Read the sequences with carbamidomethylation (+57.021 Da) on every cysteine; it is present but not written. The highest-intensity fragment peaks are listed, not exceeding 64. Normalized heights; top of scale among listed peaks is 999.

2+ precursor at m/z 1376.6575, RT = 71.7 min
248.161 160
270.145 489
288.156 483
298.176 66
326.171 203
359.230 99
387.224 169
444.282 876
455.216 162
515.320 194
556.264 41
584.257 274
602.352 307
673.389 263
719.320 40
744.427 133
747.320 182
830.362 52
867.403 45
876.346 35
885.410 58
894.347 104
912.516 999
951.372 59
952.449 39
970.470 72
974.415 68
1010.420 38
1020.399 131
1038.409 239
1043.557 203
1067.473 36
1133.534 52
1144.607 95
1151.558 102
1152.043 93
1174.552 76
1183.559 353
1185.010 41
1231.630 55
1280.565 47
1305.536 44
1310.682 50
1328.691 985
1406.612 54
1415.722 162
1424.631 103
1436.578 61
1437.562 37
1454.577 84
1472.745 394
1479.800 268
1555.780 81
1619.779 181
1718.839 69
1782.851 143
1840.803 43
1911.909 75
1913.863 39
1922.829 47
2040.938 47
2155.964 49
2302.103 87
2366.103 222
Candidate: SSLVPLDEEYM(+15.99)GSPSTMPAAASAPVTK
Match probability: 99%
Mods: oxidation on M11; Calculated mass: 2751.2983 Da; Precursor error: +0.8 ppm; Share of listed intensity explained: 83%; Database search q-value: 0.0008; Specificity: one end was not made by the enzyme; Residues the ladder does not order: S1-L3, P5-L6, P18-A19, P24-V25, T26-K27
Peaks accounted for: 248.16 (y2) | 270.15 (b3-H2O) | 288.16 (b3) | 298.18 (PVT internal) | 326.17 (PLD internal) | 359.23 (a4) | 387.22 (b4) | 444.28 (y4) | 455.22 (PLDE internal) | 515.32 (y5) | 584.26 (PLDEE internal) | 602.35 (y6) | 673.39 (y7) | 744.43 (y8) | 747.32 (PLDEEY internal) | 912.52 (y10) | 970.47 (b9) | 1043.56 (y11) | 1133.53 (b10) | 1144.61 (y12) | 1151.56 (y23-CH4SO++) | 1174.55 (y23-H2O++) | 1183.56 (y23++) | 1231.63 (y13) | 1280.57 (b11) | 1310.68 (y14-H2O) | 1328.69 (y14) | 1406.61 (b13-H2O) | 1415.72 (y15) | 1424.63 (b13) | 1472.75 (y16) | 1555.78 (y17-CH4SO) | 1619.78 (y17) | 1718.84 (y18-CH4SO) | 1782.85 (y18) | 1840.80 (b17) | 2040.94 (y20) | 2155.96 (y21) | 2302.10 (y23-CH4SO) | 2366.10 (y23)

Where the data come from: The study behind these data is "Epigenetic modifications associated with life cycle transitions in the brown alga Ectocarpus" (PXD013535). Source organism: Ectocarpus siliculosus. Sample details: strain: Ec32; material: histones from isolated nuclei; extract: acid-extracted histones, SDS-PAGE gel band, protease digest. Peptides were generated by digestion with trypsin. For these measurements the instrument was Q Exactive HF-X and fragmentation was done by HCD.